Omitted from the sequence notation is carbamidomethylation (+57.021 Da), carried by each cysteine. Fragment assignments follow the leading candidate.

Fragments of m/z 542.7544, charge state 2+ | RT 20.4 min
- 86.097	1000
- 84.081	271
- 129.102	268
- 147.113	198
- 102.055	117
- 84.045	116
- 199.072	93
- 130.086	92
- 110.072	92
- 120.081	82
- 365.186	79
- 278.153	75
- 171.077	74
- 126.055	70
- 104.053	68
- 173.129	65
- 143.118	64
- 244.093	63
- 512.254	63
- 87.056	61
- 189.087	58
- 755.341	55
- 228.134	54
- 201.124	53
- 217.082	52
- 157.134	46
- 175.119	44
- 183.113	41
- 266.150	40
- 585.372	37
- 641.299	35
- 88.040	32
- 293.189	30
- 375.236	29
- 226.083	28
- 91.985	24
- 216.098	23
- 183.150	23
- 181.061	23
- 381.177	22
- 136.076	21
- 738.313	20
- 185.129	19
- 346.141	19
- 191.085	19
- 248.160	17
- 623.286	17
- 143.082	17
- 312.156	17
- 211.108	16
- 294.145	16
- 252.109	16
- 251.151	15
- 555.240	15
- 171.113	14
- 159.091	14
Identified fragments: [(147.113, "y1+ +K"), (278.153, "y2+ +M"), (365.186, "y3+ +S"), (512.254, "y4+ +F"), (641.299, "y5+ +E"), (755.341, "y6+ +N"), (217.082, "b2+ +ES"), (129.102, "y1-H2O+"), (130.086, "y1-NH3+"), (623.286, "y5-H2O+"), (738.313, "y6-NH3+"), (199.072, "b2-H2O+"), (312.156, "b3-H2O+"), (555.240, "b5-H2O+"), (102.055, "a1+"), (189.087, "a2+"), (173.129, "SL-CO internal"), (183.113, "SL-H2O internal"), (201.124, "SL internal"), (216.098, "NE-CO internal"), (226.083, "NE-H2O internal"), (228.134, "LN internal"), (244.093, "NE internal"), (84.045, "immonium E-H2O"), (84.081, "immonium K-NH3"), (86.097, "immonium L/I"), (87.056, "immonium N"), (104.053, "immonium M"), (120.081, "immonium F")]
Suggested sequence: ESLNEFSMK
Conf.: 0.99
Lower-ranked matches: none found
PTMs: none; Molecular formula: C46H73N11O17S; Theoretical neutral mass: 1083.4907 Da; Mass error: +3.3 ppm; Backbone bonds with an ion: 7 of 8; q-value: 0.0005; Order taken from the database: E1-S2

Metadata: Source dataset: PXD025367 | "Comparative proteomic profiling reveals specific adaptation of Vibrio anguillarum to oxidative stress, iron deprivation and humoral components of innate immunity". Sample details: organism: Vibrio anguillarum. Proteolysis was carried out with trypsin. The fragmentation method was HCD, and the measurements were made on Q Exactive.